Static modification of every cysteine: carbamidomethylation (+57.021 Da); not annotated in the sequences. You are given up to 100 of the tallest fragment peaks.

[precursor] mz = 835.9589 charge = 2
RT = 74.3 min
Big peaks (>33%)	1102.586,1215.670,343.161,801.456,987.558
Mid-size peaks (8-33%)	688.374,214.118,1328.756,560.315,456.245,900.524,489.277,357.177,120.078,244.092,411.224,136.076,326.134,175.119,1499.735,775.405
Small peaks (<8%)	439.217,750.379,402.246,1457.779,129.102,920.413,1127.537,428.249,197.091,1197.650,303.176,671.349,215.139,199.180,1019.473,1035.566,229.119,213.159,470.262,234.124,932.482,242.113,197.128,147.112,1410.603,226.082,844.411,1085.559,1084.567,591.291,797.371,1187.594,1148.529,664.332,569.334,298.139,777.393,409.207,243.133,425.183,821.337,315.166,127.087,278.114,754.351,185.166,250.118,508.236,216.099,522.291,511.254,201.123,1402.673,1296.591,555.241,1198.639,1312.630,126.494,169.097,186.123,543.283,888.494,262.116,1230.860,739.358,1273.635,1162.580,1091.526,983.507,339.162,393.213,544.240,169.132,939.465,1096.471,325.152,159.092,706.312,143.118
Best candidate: VNEIIDSVLQASVQR
Match probability: 0.99
Mods: none
Calculated monoisotopic mass: 1669.8999 Da
Precursor mass error: +2.0 ppm
Backbone bonds with an ion: 13 of 14
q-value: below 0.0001
Protein's organism: Sordaria macrospora
Neutral mass: 1669.903 Da
Residues the ladder does not order: V1-N2
Assigned peaks: y_1 at 175.119; int(VL-CO) at 185.166; a_2 at 186.123; b_2-NH3 at 197.091; int(ID-CO) at 201.123; int(VL) at 213.159; b_2 at 214.118; int(EI-CO) at 215.139; int(NE-CO) at 216.099; int(NE-H2O) at 226.082; int(ID) at 229.119; int(EI) at 243.133; int(NE) at 244.092; y_2 at 303.176; a_3 at 315.166; b_3-H2O at 325.152; b_3-NH3 at 326.134; b_3 at 343.161; int(NEI) at 357.177; y_3 at 402.246; a_4 at 428.249; b_4-NH3 at 439.217; b_4 at 456.245; int(NEII) at 470.262; y_4 at 489.277; y_5-NH3 at 543.283; y_5 at 560.315; b_5 at 569.334; y_6-NH3 at 671.349; y_6 at 688.374; y_7 at 801.456; y_8 at 900.524; y_9 at 987.558; y_10-H2O at 1084.567; y_10-NH3 at 1085.559; y_10 at 1102.586; y_11-H2O at 1197.650; y_11-NH3 at 1198.639; y_11 at 1215.670; y_12 at 1328.756

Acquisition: The sample was sourced from Sordaria macrospora. Experimental condition: strain: R19027 (wild type); genotype: wild type; genome: PRJNA391581; material: mycelium; time: 7 days; medium: BMM liquid medium; method: trypsin digestion, pH 8. Protease: trypsin.